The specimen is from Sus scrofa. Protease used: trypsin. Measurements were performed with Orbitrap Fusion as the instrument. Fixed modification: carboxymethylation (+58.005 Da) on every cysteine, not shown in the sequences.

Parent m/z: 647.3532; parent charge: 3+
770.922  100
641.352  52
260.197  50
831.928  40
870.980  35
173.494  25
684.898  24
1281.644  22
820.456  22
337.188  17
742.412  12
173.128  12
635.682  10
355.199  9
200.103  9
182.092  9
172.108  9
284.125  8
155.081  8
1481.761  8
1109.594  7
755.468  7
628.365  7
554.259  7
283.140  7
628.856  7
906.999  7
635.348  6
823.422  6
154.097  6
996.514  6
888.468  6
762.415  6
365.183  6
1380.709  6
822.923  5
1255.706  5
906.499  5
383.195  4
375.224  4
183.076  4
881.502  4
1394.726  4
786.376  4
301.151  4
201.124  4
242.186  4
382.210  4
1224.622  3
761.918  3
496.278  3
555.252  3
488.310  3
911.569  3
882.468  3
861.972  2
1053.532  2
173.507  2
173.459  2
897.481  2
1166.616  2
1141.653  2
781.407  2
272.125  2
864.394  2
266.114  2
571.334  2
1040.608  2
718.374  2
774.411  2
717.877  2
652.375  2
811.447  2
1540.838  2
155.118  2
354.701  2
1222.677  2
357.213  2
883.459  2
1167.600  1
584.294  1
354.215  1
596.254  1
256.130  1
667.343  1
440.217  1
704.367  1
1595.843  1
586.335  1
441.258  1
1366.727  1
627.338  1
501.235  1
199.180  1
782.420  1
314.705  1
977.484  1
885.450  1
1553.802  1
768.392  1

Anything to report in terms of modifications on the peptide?
No, none.

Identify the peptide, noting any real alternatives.
QATVGDINTERPGILDLK
Assignment confidence: 0.99

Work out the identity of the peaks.
* 260.197 = y2+
* 375.224 = y3+
* 488.310 = y4+
* 755.468 = y7+
* 911.569 = y8+
* 1040.608 = y9+
* 1141.653 = y10+
* 571.334 = y10++
* 1255.706 = y11+
* 684.898 = y12++
* 742.412 = y13++
* 1540.838 = y14+
* 770.922 = y14++
* 820.456 = y15++
* 870.980 = y16++
* 906.499 = y17++
* 200.103 = b2+
* 301.151 = b3+
* 897.481 = b17++
* 242.186 = y2-H2O+
* 357.213 = y3-H2O+
* 761.918 = y14-H2O++
* 762.415 = y14-NH3++
* 811.447 = y15-H2O++
* 861.972 = y16-H2O++
* 182.092 = b2-H2O+
* 183.076 = b2-NH3+
* 283.140 = b3-H2O+
* 284.125 = b3-NH3+
* 382.210 = b4-H2O+
* 383.195 = b4-NH3+
* 440.217 = b5-NH3+
* 554.259 = b6-H2O+
* 667.343 = b7-H2O+
* 584.294 = b11-H2O++
* 717.877 = b14-H2O++
* 774.411 = b15-H2O++
* 831.928 = b16-H2O++
* 888.468 = b17-H2O++
* 172.108 = a2+
* 641.352 = precursor-H2O+++
* 155.081 = int(PG)
* 173.128 = int(TV-CO)
* 201.124 = int(TV)
* 272.125 = int(VGD)
* 496.278 = int(PGILD)
* 718.374 = b14-H2O++ M+1
* 906.999 = y17++ M+1

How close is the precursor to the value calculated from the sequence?
The error is +0.2 ppm, given a calculated m/z of 647.3531.

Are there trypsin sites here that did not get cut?
Missed sites: 0.